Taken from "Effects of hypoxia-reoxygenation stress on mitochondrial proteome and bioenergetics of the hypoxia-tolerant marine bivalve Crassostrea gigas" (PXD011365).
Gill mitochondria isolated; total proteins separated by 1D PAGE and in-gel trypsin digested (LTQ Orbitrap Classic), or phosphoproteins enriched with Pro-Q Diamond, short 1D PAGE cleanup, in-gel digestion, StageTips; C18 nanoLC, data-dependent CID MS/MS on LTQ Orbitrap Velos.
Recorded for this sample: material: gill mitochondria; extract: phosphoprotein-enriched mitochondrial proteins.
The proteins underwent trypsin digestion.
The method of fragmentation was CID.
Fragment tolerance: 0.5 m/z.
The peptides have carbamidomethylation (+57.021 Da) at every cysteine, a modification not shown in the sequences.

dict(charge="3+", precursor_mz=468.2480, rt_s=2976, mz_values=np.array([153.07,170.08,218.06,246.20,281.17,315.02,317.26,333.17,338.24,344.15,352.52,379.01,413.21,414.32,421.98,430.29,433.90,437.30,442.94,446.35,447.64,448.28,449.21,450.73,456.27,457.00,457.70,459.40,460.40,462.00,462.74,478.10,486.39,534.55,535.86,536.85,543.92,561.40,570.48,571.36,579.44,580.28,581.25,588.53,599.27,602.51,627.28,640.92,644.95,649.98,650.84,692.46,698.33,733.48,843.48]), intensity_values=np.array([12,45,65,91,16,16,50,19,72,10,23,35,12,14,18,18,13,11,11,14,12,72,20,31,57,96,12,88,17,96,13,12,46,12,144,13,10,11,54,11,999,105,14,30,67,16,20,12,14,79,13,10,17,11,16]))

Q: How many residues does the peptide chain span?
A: 13 residues in total.

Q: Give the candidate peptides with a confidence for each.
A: NMSVKPANLMAAR
How sure: high

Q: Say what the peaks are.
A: 218.06 = a2; 246.20 = y2; 317.26 = y3; 338.24 = y6²⁺; 448.28 = y4; 449.21 = y4 iso1; 486.39 = y9²⁺; 535.86 = y10²⁺; 579.44 = b11²⁺ or y11²⁺

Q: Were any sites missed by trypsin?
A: It has none.

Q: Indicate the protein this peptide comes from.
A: Mitochondrial carrier-like protein 2 (CGI_10005407, K1RP69), residues 240 to 252.

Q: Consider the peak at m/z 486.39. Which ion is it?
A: m/z 486.39 is identified as y9²⁺, representing the last 9 residues (KPANLMAAR), charge 2+.

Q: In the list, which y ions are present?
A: y2, y3, y4, y6, y9 and y10.